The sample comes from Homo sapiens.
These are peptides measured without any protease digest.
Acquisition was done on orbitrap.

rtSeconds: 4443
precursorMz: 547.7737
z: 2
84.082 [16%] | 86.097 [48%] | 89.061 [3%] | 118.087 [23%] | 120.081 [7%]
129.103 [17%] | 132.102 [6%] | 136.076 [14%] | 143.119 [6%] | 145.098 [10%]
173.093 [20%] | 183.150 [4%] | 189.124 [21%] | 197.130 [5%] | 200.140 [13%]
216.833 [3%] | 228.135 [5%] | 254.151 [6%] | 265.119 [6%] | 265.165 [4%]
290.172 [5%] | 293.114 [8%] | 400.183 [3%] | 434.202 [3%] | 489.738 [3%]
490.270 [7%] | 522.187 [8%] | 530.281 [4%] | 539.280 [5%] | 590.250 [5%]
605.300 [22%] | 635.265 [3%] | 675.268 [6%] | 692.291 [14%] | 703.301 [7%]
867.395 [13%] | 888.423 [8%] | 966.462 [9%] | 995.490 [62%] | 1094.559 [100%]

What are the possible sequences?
{"YENDLGITAV": "99%"}

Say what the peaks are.
  86.10 imm(L/I)
  118.09 y1
  189.12 y2
  136.08 imm(Y)
  692.29 b6
  293.11 b2
  522.19 b4
  265.12 a2
  675.27 b6-NH3
  290.17 y3
  635.27 b5
  400.18 int(NDLG)

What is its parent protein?
Src substrate cortactin (CTTN, Q14247), residues 489 to 498.

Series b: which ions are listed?
b2, b4, b5 and b6.

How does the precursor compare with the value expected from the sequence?
The calculated value is m/z 547.7719, and the resulting error is +3.4 ppm.